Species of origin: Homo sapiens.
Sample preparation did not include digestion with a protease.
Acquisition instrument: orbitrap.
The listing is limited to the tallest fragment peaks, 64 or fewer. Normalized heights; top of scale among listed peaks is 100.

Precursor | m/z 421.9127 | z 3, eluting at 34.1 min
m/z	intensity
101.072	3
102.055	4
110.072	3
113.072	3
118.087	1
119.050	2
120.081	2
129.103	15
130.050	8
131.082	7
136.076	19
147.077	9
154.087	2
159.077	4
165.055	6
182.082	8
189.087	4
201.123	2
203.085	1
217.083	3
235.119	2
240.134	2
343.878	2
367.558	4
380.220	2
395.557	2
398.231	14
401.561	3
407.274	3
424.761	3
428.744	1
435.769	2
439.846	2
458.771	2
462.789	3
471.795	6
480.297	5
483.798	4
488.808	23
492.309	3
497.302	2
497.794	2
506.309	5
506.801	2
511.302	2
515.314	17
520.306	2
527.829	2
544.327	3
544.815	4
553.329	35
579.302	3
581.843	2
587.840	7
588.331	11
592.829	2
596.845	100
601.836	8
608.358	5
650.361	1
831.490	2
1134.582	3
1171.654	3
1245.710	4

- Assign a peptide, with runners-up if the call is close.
  - ASEKQRRLLY: 99%

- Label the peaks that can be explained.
  * 182.082 = y1
* 424.761 = y6^2+
* 488.808 = y7^2+
* 553.329 = y8^2+
* 596.845 = y9^2+
* 398.231 = y9^3+
* 159.077 = b2
* 428.744 = b7^2+
* 831.490 = y6-17
* 480.297 = y7-17^2+
* 544.327 = y8-18^2+
* 544.815 = y8-17^2+
* 587.840 = y9-18^2+
* 588.331 = y9-17^2+
* 131.082 = a2
* 189.087 = internal SE-28
* 217.083 = internal SE
* 101.072 = immonium Q
* 102.055 = immonium E
* 136.076 = immonium Y